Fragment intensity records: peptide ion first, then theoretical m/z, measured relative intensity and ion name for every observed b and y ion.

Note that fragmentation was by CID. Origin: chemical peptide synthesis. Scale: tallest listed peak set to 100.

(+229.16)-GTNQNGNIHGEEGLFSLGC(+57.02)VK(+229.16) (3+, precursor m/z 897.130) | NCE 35
m=376.276 i=44 y1 | m=388.239 i=2 b2 | m=475.344 i=14 y2 | m=502.282 i=6 b3 | m=520.294 i=2 y7 2+ | m=576.836 i=5 y8 2+ | m=583.299 i=35 b9 2+ | m=605.347 i=5 y9 2+
m=611.810 i=14 b10 2+ | m=630.341 i=8 b4 | m=635.375 i=25 y3 | m=669.868 i=6 y10 2+ | m=676.331 i=46 b11 2+ | m=692.396 i=100 y4 | m=734.389 i=10 y11 2+ | m=740.853 i=36 b12 2+
m=744.384 i=17 b5 | m=762.900 i=5 y12 2+ | m=769.363 i=89 b13 2+ | m=801.405 i=11 b6 | m=805.480 i=40 y5 | m=825.905 i=59 b14 2+ | m=831.430 i=49 y13 2+ | m=899.440 i=16 b15 2+
m=915.448 i=36 b7 | m=942.956 i=16 b16 2+ | m=973.504 i=8 y16 2+ | m=999.498 i=27 b17 2+ | m=1028.008 i=21 b18 2+ | m=1028.532 i=75 b8 | m=1030.525 i=10 y17 2+ | m=1039.581 i=63 y7
m=1094.555 i=5 y18 2+ | m=1108.024 i=13 b19 2+ | m=1151.576 i=6 y19 2+ | m=1152.665 i=16 y8 | m=1157.558 i=30 b20 2+ | m=1165.591 i=25 b9 | m=1202.100 i=5 y20 2+ | m=1209.686 i=33 y9
m=1222.613 i=8 b10 | m=1338.729 i=17 y10 | m=1351.655 i=5 b11 | m=1467.771 i=6 y11 | m=1480.698 i=2 b12 | m=1524.793 i=19 y12 | m=1661.852 i=3 y13

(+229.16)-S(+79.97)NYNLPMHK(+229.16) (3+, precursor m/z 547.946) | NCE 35
m=257.171 i=52 y2 2+ | m=322.691 i=12 y3 2+ | m=371.218 i=100 y4 2+ | m=376.276 i=60 y1 | m=397.169 i=7 b1 | m=427.760 i=32 y5 2+ | m=484.781 i=37 y6 2+ | m=511.211 i=6 b2
m=513.335 i=69 y2 | m=566.313 i=5 y7 2+ | m=623.334 i=22 y8 2+ | m=633.781 i=14 b8 2+ | m=644.375 i=26 y3 | m=674.275 i=10 b3 | m=741.428 i=70 y4 | m=788.318 i=52 b4
m=901.402 i=64 b5 | m=1129.495 i=10 b7

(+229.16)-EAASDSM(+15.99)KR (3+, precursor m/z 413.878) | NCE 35
m=175.119 i=6 y1 | m=269.144 i=10 y4 2+ | m=303.214 i=3 y2 | m=326.658 i=1 y5 2+ | m=370.174 i=4 y6 2+ | m=430.250 i=4 b2 | m=441.211 i=100 y8 2+ | m=501.287 i=7 b3
m=537.281 i=1 y4 | m=588.319 i=3 b4 | m=652.308 i=1 y5 | m=703.346 i=7 b5

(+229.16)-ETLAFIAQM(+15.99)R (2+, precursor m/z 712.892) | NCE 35
m=322.154 i=2 y2 | m=359.213 i=44 b1 | m=450.213 i=5 y3 | m=460.260 i=32 b2 | m=521.250 i=18 y4 | m=533.789 i=2 y9 2+ | m=573.345 i=65 b3 | m=634.334 i=19 y5
m=644.382 i=89 b4 | m=781.403 i=31 y6 | m=791.450 i=100 b5 | m=852.440 i=48 y7 | m=904.534 i=94 b6 | m=965.524 i=24 y8 | m=975.571 i=71 b7 | m=1066.571 i=52 y9
m=1103.630 i=39 b8 | m=1250.665 i=15 b9

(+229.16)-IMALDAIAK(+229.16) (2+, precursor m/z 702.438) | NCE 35
m=316.221 i=3 y4 2+ | m=343.254 i=36 b1 | m=376.276 i=30 y1 | m=447.313 i=47 y2 | m=474.295 i=33 b2 | m=545.332 i=40 b3 | m=560.397 i=21 y3 | m=631.434 i=100 y4
m=658.416 i=26 b4 | m=746.461 i=40 y5 | m=773.443 i=100 b5 | m=844.480 i=34 b6 | m=859.545 i=26 y6 | m=930.582 i=34 y7 | m=957.564 i=28 b7 | m=1028.601 i=16 b8
m=1061.623 i=49 y8

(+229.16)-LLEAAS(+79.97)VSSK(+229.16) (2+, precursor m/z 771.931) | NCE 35
m=343.254 i=42 b1 | m=376.276 i=51 y1 | m=444.225 i=3 y6 2+ | m=456.338 i=38 b2 | m=463.308 i=36 y2 | m=544.265 i=13 y8 2+ | m=550.340 i=96 y3 | m=585.381 i=100 b3
m=600.807 i=3 y9 2+ | m=649.408 i=94 y4 | m=656.418 i=56 b4 | m=727.455 i=88 b5 | m=816.407 i=24 y5 | m=887.444 i=13 y6 | m=894.453 i=6 b6 | m=958.481 i=37 y7
m=993.522 i=3 b7 | m=1080.554 i=5 b8 | m=1087.523 i=9 y8 | m=1167.586 i=6 b9 | m=1200.607 i=17 y9

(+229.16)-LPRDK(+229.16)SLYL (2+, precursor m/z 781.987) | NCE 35
m=343.254 i=18 b1 | m=534.850 i=4 b5 2+ | m=578.366 i=13 b6 2+ | m=596.408 i=7 b3 | m=610.864 i=20 y8 2+ | m=634.908 i=48 b7 2+ | m=711.435 i=75 b4 | m=716.440 i=100 b8 2+
m=852.539 i=82 y5 | m=967.566 i=11 y6 | m=1220.720 i=29 y8 | m=1268.809 i=2 b7

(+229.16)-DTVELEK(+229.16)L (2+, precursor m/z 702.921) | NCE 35
m=345.197 i=43 b1 | m=446.245 i=25 b2 | m=489.360 i=60 y2 | m=545.313 i=29 b3 | m=618.402 i=32 y3 | m=637.374 i=100 b7 2+ | m=674.356 i=78 b4 | m=731.486 i=48 y4
m=787.440 i=28 b5 | m=860.529 i=45 y5 | m=916.482 i=55 b6 | m=959.597 i=24 y6 | m=1060.645 i=45 y7

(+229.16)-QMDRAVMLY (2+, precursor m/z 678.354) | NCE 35
m=295.165 i=3 y2 | m=358.229 i=7 b1 | m=380.702 i=8 b4 2+ | m=416.221 i=4 b5 2+ | m=465.755 i=11 b6 2+ | m=489.269 i=2 b2 | m=531.275 i=46 b7 2+ | m=587.817 i=100 b8 2+
m=604.296 i=38 b3 | m=752.412 i=32 y6 | m=760.397 i=2 b4 | m=867.439 i=4 y7 | m=930.503 i=7 b6 | m=998.480 i=10 y8 | m=1061.543 i=10 b7 | m=1174.627 i=2 b8

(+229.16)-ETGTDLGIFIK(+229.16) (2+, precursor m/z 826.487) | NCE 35
m=359.213 i=13 b1 | m=376.276 i=32 y1 | m=460.260 i=6 b2 | m=489.360 i=18 y2 | m=517.282 i=4 b3 | m=618.330 i=7 b4 | m=636.428 i=41 y3 | m=733.357 i=100 b5
m=749.512 i=11 y4 | m=806.534 i=31 y5 | m=846.441 i=13 b6 | m=903.462 i=25 b7 | m=919.618 i=76 y6 | m=1016.546 i=27 b8 | m=1034.645 i=8 y7 | m=1135.692 i=5 y8
m=1163.615 i=20 b9 | m=1192.714 i=10 y9 | m=1276.699 i=19 b10 | m=1293.762 i=20 y10

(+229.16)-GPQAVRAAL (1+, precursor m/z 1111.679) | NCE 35
m=384.244 i=1 b2 | m=430.277 i=5 y4 | m=512.303 i=40 b3 | m=529.346 i=5 y5 | m=583.340 i=91 b4 | m=600.383 i=13 y6 | m=682.409 i=91 b5 | m=728.441 i=2 y7
m=825.494 i=22 y8 | m=838.510 i=75 b6 | m=909.547 i=25 b7 | m=980.584 i=100 b8

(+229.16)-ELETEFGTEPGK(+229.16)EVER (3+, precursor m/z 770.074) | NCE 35
m=359.213 i=8 b1 | m=403.230 i=7 y3 | m=445.269 i=1 y5 2+ | m=472.297 i=6 b2 | m=473.780 i=2 y6 2+ | m=522.306 i=100 y7 2+ | m=532.273 i=3 y4 | m=586.827 i=4 y8 2+
m=601.339 i=16 b3 | m=637.351 i=5 y9 2+ | m=665.862 i=8 y10 2+ | m=702.387 i=6 b4 | m=739.396 i=44 y11 2+ | m=803.917 i=6 y12 2+ | m=831.430 i=29 b5 | m=854.441 i=22 y13 2+
m=888.975 i=5 b12 2+ | m=889.530 i=7 y5 | m=918.962 i=7 y14 2+ | m=946.552 i=2 y6 | m=953.496 i=17 b13 2+ | m=975.505 i=19 y15 2+ | m=978.498 i=7 b6 | m=1003.030 i=6 b14 2+
m=1035.520 i=6 b7 | m=1043.605 i=21 y7 | m=1067.551 i=43 b15 2+ | m=1136.567 i=3 b8 | m=1172.647 i=2 y8 | m=1265.610 i=25 b9 | m=1330.716 i=3 y10 | m=1477.785 i=1 y11

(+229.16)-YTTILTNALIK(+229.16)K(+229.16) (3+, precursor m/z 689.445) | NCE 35
m=367.270 i=10 y2 2+ | m=376.276 i=46 y1 | m=393.234 i=18 b1 | m=423.812 i=11 y3 2+ | m=480.355 i=31 y4 2+ | m=494.281 i=9 b2 | m=515.873 i=60 y5 2+ | m=572.895 i=24 y6 2+
m=595.329 i=16 b3 | m=623.418 i=32 y7 2+ | m=679.960 i=97 y8 2+ | m=708.413 i=48 b4 | m=733.534 i=100 y2 | m=736.502 i=14 y9 2+ | m=787.026 i=31 y10 2+ | m=821.497 i=43 b5
m=837.550 i=71 y11 2+ | m=846.029 i=38 b11 2+ | m=846.618 i=75 y3 | m=922.545 i=11 b6 | m=959.702 i=21 y4 | m=1030.739 i=5 y5 | m=1036.588 i=8 b7 | m=1107.625 i=14 b8
m=1144.782 i=5 y6 | m=1220.709 i=51 b9 | m=1245.829 i=5 y7 | m=1333.793 i=4 b10 | m=1358.914 i=3 y8